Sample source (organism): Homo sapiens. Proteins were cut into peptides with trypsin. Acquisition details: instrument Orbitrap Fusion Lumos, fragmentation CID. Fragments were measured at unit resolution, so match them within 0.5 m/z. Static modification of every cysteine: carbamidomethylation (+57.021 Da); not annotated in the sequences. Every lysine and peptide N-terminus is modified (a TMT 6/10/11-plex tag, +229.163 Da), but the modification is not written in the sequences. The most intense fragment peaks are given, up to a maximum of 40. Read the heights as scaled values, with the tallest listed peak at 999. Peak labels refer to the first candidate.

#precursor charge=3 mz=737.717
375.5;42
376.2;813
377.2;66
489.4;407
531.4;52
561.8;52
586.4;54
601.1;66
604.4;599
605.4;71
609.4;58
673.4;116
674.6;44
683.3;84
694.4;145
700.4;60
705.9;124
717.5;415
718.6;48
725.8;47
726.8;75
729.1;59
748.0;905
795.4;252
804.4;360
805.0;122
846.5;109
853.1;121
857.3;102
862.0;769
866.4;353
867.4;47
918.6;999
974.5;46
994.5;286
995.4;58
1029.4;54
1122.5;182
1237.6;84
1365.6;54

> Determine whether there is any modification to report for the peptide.
No, none to report.

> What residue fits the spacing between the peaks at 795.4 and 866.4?
Spacing 71.0 -> alanine (A), residue mass 71.0.

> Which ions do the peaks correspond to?
376.2  y1
377.2  y1 13C
489.4  y2
531.4  b2
561.8  b7++
586.4  y3-H2O
604.4  y3
605.4  y3 13C
609.4  y8++
673.4  y9++
683.3  b9++
694.4  b3
717.5  y4
718.6  y4 13C
748.0  b10++
795.4  b4
804.4  b11++
846.5  y5
853.1  b12-H2O++
862.0  b12++
866.4  b5
867.4  b5 13C
918.6  b13++
974.5  y6
994.5  b6
995.4  b6 13C
1122.5  b7
1237.6  b8
1365.6  b9

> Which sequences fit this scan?
1. WDYTAQQDQELDIK	very high, 99%